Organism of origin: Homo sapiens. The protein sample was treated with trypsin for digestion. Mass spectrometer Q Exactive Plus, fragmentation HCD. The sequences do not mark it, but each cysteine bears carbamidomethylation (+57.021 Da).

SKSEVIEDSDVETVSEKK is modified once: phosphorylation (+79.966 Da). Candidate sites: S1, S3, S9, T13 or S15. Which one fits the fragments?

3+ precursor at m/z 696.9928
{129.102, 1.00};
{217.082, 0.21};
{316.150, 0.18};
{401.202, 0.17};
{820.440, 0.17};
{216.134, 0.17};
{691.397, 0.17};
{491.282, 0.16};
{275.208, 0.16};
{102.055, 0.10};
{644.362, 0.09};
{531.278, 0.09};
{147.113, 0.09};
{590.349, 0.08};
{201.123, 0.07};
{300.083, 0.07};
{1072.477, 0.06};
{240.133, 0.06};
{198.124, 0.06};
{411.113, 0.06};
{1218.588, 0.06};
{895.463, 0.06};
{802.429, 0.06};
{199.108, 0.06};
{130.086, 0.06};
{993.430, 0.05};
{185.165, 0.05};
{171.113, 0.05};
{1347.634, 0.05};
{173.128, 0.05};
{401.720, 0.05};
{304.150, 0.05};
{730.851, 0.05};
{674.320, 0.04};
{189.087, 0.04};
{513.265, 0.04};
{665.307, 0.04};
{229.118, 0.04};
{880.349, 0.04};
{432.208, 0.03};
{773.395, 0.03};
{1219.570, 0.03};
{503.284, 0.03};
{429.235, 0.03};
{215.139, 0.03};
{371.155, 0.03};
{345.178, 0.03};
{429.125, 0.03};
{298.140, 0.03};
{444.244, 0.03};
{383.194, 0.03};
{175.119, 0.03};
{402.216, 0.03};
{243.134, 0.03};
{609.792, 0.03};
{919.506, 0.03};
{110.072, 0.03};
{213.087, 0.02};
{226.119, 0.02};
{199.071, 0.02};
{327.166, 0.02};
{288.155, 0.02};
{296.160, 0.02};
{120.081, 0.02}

The modification is assigned to S9: SKSEVIEDS[+79.9663]DVETVSEKK. Compatible with y6 at 691.397, y7 at 820.440 and y8 at 919.506: S9. Not compatible: T13. Looking at b4 at 432.208, b5 at 531.278 and b6 at 644.362, the match is with S9, not with S3. Ion evidence (y4 at 491.282, y6 at 691.397 and y7 at 820.440) fits S9, not S15.

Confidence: good
What each peak is: immonium E = 102.055, y1-H2O = 129.102, y1-NH3 = 130.086, y1 = 147.113, b2-H2O = 198.124, b2-NH3 = 199.108, b2 = 216.134, y2 = 275.208, internal TVS = 288.155, internal SEV-H2O = 298.140, internal SEV = 316.150, internal KSE-H2O = 327.166, internal KSE = 345.178, y7-H2O²⁺ = 401.720, internal SEVI = 429.235, b4 = 432.208, internal KSEV = 444.244, y4 = 491.282, a5 = 503.284, b5-H2O = 513.265, b5 = 531.278, y5 = 590.349, y11-H3PO4²⁺ = 609.792, b6 = 644.362, y12-H3PO4²⁺ = 674.320, y6 = 691.397, y13-H3PO4²⁺ = 730.851, y7-H2O = 802.429, y7 = 820.440, y8 = 919.506, b10-H3PO4 = 1072.477, y11-H3PO4 = 1218.588, y12-H3PO4 = 1347.634